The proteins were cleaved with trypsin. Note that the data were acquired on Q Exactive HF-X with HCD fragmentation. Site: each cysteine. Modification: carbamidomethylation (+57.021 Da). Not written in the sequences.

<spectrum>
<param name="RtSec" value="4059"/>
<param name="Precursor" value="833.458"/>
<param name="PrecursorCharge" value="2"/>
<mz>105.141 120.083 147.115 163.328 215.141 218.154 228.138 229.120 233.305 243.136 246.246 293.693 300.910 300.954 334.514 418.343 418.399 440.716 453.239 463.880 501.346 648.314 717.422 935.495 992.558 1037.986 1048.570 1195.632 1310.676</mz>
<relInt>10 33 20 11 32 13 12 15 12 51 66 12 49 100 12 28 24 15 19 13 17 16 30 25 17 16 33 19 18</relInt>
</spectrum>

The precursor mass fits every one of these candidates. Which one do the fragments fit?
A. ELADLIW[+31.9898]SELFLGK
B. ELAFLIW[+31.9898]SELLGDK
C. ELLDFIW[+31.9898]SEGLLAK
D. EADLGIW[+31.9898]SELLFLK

ELLDFIW[+31.9898]SEGLLAK, option C. Matched b and y ions by option: 2 for A, 2 for B, 8 for C and 1 for D.

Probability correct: 90%
Fragment ions:
* 147.115 = y1
* 218.154 = y2
* 501.346 = y5
* 717.422 = y7
* 935.495 = y8
* 1048.570 = y9
* 1310.676 = y11
* 243.136 = b2
* 453.239 = b4-H2O
* 215.141 = a2
* 229.120 = int. LD
* 120.083 = imm(F)